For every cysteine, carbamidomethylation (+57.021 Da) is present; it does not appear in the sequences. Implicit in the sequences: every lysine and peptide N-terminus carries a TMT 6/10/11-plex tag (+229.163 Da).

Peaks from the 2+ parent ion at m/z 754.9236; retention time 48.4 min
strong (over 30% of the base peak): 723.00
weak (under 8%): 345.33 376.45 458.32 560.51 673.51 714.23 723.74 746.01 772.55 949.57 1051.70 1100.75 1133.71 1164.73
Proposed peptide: DLSQM[+15.9949]EALK (fairly high, 90%)
Elemental formula: C59[13C]8H115N13[15N]2O21S | Calculated monoisotopic mass: 1507.8322 Da | Error: +0.3 ppm | Intensity explained: 12% | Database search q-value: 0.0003 | Neutral mass: 1507.833 Da
Peak labels:
345.33: b1
376.45: y1
560.51: y3
673.51: b4
746.01: prec-H2O++
949.57: b6
1133.71: b8

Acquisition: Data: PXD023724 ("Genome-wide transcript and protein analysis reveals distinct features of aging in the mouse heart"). The sample was taken from Mus musculus. Cross-sectional aging study of hearts from genetically diverse Diversity Outbred mice at 6, 12 and 18 months of age, combining transcriptome and TMT proteome data to find age-related changes and genetic loci modulating them. Ten mice of mixed age and sex were labelled per TMT 10-plex batch, and each batch was fractionated. Sample conditions: strain: Diversity Outbred; material: heart; mixed in run: 10 mice of ages 6, 12 and 18 months, both sexes. The digestion used trypsin. Instrument: Orbitrap Fusion; fragmentation: CID. Fragment masses are of low resolution, good to about 0.5 m/z.